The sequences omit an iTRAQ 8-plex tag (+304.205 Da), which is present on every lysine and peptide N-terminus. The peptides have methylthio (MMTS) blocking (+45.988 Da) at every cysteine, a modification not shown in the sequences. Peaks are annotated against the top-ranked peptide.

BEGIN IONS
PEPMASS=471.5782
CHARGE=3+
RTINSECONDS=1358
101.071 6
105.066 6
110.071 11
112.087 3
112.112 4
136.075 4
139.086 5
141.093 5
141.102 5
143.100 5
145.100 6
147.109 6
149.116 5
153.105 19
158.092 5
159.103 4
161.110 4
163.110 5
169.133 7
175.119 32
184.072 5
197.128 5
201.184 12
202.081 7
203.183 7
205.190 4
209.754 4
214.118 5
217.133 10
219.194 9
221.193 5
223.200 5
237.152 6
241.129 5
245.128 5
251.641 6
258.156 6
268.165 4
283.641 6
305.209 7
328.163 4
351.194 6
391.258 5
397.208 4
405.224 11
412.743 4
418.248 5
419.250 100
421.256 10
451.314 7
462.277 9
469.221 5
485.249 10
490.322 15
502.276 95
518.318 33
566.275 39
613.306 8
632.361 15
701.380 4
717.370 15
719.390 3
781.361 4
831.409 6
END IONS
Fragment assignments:
y1 175.119
y3 469.221
y4 566.275
y4(2+) 283.641
y6 781.361
b1 419.250
b2 518.318
b3 632.361
b4 719.390
y1-NH3 158.092
y2-CH4SO 258.156
y3-CH4SO 405.224
y4-CH4SO 502.276
y4-CH4SO(2+) 251.641
y7-CH4SO 831.409
b4-H2O 701.380
a1 391.258
a2 490.322
immonium Q 101.071
immonium R-NH3 112.087
cleaved tag 305.209
Best match: NVNSQPFM[+15.9949]R
Certainty: very strong, 99%
Modifications: oxidation on M8 | Precursor mass error: -4.0 ppm | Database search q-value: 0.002 | Observed mass: 1411.713 Da

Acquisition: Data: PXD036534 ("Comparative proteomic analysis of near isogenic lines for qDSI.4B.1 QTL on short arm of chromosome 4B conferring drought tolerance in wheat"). The sample was prepared from Triticum aestivum. Conditions of this sample: strain: near-isogenic line pair qDSI.4B.1-8; material: flag leaf; time: 7 days after anthesis; fraction: 8. Digestion was done with trypsin. Instrument: Q Exactive HF.